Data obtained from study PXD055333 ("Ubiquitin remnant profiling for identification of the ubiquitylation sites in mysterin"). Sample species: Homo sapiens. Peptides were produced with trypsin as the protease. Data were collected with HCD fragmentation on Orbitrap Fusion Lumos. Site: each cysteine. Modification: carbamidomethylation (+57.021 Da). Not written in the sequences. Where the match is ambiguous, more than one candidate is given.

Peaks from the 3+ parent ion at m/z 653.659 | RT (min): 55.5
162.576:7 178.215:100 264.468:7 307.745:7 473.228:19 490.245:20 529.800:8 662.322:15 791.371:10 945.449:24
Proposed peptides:
1) ASEGLK[GG]SINPGETAPSMR, probability 60%
Labelled peaks:
y4: 490.245
y6: 662.322
y7: 791.371
y9: 945.449
y9²⁺: 473.228